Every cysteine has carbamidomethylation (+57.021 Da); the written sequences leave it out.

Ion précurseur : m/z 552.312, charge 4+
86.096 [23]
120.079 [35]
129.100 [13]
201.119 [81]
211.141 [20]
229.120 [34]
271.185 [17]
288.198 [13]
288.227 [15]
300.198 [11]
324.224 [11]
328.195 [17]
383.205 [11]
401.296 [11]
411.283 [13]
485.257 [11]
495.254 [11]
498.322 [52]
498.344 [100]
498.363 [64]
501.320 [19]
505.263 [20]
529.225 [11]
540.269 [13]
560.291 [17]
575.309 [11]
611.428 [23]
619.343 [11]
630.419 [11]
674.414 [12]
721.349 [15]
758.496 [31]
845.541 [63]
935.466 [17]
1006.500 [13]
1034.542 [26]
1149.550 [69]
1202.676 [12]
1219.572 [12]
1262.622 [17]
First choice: DIVTESNKFDLVSFIPLLR
Estimated confidence: probable
Theoretical neutral mass: 2205.2045 Da
Explained intensity: 45%
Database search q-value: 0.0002
Taxon: Homo sapiens
Precursor neutral mass: 2205.219 Da
Peaks accounted for:
86.096 → imm(L/I)
120.079 → imm(F)
229.120 → b2
300.198 → a3
328.195 → b3
401.296 → y3
498.344 → y4
540.269 → b5-H2O
611.428 → y5
758.496 → y6
845.541 → y7
1149.550 → b10
1262.622 → b11

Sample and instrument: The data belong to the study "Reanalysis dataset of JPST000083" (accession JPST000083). The sample derives from Homo sapiens. Deep proteome profiling of a human induced pluripotent stem cell line by single-shot LC-MS/MS on a two-meter monolithic silica C18 capillary column without prefractionation. there are no experimental groups. iPSC protein digest analysed without prefractionation on a two-meter monolithic silica C18 capillary column coupled to a TripleTOF 5600; data searched with ProteinPilot, X!Tandem and Comet against UniProt/Swiss-Prot human. The sample: strain: 414C2 induced pluripotent stem cell line; material: cells. The protein sample was treated with trypsin for digestion. Instrument of acquisition: TripleTOF 5600.